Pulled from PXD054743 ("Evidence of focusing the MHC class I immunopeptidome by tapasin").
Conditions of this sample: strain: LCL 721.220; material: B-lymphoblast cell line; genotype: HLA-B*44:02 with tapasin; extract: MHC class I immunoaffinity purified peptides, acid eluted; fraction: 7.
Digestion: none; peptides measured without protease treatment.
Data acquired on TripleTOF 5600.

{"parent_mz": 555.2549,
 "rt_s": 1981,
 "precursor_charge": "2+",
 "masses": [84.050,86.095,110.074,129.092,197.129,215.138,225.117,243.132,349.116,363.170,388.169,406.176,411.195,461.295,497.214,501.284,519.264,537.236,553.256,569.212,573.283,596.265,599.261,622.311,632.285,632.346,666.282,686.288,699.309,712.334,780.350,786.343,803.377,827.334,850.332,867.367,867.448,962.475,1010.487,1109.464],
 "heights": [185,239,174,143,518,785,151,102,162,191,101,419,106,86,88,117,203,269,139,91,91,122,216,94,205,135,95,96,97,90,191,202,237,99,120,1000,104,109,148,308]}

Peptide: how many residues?
9 residues in total.

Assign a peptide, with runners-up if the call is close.
* EISNM[Oxidation]IHSY | 99%

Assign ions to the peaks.
406.176 y3
519.264 y4
666.282 y5
780.350 y6
867.367 y7
243.132 b2
388.169 y3-H2O
803.377 y7-CH4SO
850.332 y7-NH3
215.138 a2
86.095 immonium L/I
110.074 immonium H

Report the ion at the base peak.
Identity of m/z 867.367: y7 - the last 7 residues (SNMIHSY), charge 1+.

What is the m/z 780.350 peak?
The peak at m/z 780.350 is the ion y6, which here means the last 6 residues (NMIHSY), charge 1+.

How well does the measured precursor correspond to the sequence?
Against the calculated m/z of 555.2502, the error is +8.4 ppm.

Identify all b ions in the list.
b2.